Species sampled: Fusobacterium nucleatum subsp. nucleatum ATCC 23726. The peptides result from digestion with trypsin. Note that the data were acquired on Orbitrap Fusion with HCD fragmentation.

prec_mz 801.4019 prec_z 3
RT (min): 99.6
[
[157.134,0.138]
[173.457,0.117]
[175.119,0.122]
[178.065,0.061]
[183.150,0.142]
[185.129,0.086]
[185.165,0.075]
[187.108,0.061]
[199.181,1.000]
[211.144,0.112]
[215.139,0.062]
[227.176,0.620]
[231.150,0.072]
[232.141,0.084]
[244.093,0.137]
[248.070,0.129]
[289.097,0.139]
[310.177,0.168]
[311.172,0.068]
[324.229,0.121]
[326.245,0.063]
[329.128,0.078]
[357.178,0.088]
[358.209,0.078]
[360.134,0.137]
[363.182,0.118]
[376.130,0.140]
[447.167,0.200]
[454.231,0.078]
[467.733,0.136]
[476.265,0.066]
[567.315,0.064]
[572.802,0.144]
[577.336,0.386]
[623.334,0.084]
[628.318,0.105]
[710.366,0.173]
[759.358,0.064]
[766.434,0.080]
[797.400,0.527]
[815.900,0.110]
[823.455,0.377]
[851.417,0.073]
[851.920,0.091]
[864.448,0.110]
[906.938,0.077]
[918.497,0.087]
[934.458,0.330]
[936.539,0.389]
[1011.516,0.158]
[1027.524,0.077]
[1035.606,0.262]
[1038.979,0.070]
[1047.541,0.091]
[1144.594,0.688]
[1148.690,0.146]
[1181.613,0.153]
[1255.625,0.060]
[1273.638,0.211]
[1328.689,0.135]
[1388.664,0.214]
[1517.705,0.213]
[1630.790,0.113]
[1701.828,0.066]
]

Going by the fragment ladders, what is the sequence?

Given a precursor m/z of 801.4019 and a charge of 3+, the neutral mass equals 2401.184 Da.

Take water plus a proton (19.018) as the start and read the y series from the C-terminus:
y1 175.119: +156.101 = R
y2 232.141: +57.022 = G
y3 363.182: +131.041 = M
y4 476.265: +113.083 = L/I
y5 623.334: +147.069 = F
y6 710.366: +87.032 = S
y7 797.400: +87.034 = S
y8 934.458: +137.058 = H
y9 1047.541: +113.083 = L/I
y10 1144.594: +97.053 = P
y11 1273.638: +129.044 = E
y12 1388.664: +115.026 = D
y13 1517.705: +129.041 = E
y14 1630.790: +113.085 = L/I
y15 1701.828: +71.038 = A
Intact peptide (MH+) less the final y ion: 700.36 = a gap, not read here

Take a proton (1.007) as the start and read the b series from the N-terminus:
b2 227.176: +226.169 = a mass that would fit L/I + L/I
b3 326.245: +99.069 = V

Between the cleavages of b 326.245 and y 1701.828, by the precursor mass: 375.13 = a gap, not read here

Putting the steps together: [gap 226.169]V[gap 375.13]ALEDEPLHSSFLMGR. This is not a full sequence. L = Leu or Ile.

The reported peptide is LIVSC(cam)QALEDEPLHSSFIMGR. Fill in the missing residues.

The gap of 226.169 is LI, calculated 226.168.
The gap of 375.13 is SC(cam)Q, calculated 375.121.
The whole peptide comes to 2401.177 Da, against 2401.184 measured.

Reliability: near certain, 99%
Peak assignments:
157.134 int(AL-CO)
175.119 y1
183.150 int(PL-CO)
185.129 int(AL)
187.108 int(VS)
199.181 a2
211.144 int(PL)
227.176 b2
232.141 y2
248.070 int(SC(cam))
289.097 int(C(cam)Q)
326.245 b3
360.134 int(C(cam)QA)
363.182 y3
376.130 int(SC(cam)Q)
447.167 int(SC(cam)QA)
467.733 y8++
476.265 y4
572.802 y10++
623.334 y5
628.318 y11-H2O++
710.366 y6
759.358 y13++
797.400 y7
815.900 y14++
851.417 y15++
851.920 y15++ M+1
906.938 y16-NH3++
934.458 y8
1038.979 y18++
1047.541 y9
1144.594 y10
1255.625 y11-H2O
1273.638 y11
1388.664 y12
1517.705 y13
1630.790 y14
1701.828 y15
Likely interfering peptide: DGAPILVLGGNALVHR (2+), giving b3 244.093, b5 454.231, b6 567.315, y7 766.434, y8 823.455, y9 936.539, y10 1035.606, y11 1148.690